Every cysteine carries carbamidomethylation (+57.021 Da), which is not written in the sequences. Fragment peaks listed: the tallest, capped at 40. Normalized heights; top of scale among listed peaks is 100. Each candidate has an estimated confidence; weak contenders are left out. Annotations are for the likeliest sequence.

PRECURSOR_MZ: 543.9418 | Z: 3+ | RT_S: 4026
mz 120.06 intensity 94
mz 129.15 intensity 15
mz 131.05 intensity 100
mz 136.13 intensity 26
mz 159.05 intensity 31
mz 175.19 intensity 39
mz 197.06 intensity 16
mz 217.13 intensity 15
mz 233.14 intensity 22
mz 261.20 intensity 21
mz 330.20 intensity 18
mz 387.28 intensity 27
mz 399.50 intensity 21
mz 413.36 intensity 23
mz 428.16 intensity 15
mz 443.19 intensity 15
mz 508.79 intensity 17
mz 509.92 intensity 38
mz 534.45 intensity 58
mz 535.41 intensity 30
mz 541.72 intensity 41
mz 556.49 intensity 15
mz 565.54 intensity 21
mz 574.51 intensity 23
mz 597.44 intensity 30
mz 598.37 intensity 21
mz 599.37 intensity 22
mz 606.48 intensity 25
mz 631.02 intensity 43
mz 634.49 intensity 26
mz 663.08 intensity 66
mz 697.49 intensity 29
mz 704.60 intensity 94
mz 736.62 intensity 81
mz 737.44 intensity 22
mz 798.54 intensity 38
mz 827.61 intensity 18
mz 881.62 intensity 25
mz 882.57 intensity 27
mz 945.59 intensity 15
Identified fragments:
131.05 a2
120.06 immonium F
736.62 y11²⁺
663.08 y10²⁺
534.45 y4
541.72 y8²⁺
175.19 y1
798.54 y6
159.05 b2
697.49 y5
387.28 y3
136.13 immonium Y
606.48 y9²⁺
945.59 y7
Top candidate: SAFLEHM[+15.9949]TYFLVR, confident, 99%
Modified residues: oxidation on M7 | Calculated mass: 1628.8021 Da | Mass error: +0.9 ppm | Explained intensity: 51% | Source protein: Uncharacterized protein (TGME49_268830, S8F0X4) | Location: 233-245 | Organism: Toxoplasma gondii | Order not fixed by the main ion series: S1-A2, L11-V12

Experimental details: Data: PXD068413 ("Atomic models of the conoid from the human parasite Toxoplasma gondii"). The sample material stems from Toxoplasma gondii. Protease used: trypsin. Instrument used: Orbitrap Eclipse. MS2 resolution: low (0.5 m/z tolerance).